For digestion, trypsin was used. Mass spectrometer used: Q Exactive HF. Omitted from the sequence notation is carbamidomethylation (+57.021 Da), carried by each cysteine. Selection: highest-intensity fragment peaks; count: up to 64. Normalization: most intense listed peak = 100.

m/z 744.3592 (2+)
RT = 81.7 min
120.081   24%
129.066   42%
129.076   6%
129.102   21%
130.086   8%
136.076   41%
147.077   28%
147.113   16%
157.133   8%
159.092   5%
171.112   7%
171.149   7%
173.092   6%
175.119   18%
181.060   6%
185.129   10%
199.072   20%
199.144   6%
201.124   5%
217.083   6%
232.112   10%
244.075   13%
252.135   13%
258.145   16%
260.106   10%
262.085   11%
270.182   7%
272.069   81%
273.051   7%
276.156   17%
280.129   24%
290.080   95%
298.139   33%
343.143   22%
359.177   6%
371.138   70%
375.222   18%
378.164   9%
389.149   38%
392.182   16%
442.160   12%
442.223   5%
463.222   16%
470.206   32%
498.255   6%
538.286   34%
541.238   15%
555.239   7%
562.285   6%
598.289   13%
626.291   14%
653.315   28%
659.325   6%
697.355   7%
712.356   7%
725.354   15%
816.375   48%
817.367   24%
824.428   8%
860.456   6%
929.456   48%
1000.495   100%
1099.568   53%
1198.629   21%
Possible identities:
1. ECVVALYDYVEK (confidence 99%)
Molecular formula: C67H102N14O22S | Mass error: +1.7 ppm | Explained intensity: 69% | Cleavages seen: 10 of 11 | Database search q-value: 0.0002 | Observed mass: 1486.704 Da | Residues the ladder does not order: E1-C2
Assigned peaks: 147.113 y1; 276.156 y2; 375.222 y3; 538.286 y4; 653.315 y5; 816.375 y6; 929.456 y7; 1000.495 y8; 1099.568 y9; 1198.629 y10; 290.080 b2; 389.149 b3; 129.102 y1-H2O; 130.086 y1-NH3; 258.145 y2-H2O; 272.069 b2-H2O; 371.138 b3-H2O; 470.206 b4-H2O; 541.238 b5-H2O; 262.085 a2; 157.133 internal-AL-CO; 171.112 internal-VA; 171.149 internal-VV-CO; 185.129 internal-AL; 199.144 internal-VV; 232.112 internal-CV-CO; 260.106 internal-CV; 270.182 internal-VVA; 359.177 internal-CVV; 378.164 internal-DYV; 392.182 internal-LYD; 442.160 internal-YDY; 555.239 internal-LYDY; 136.076 imm(Y)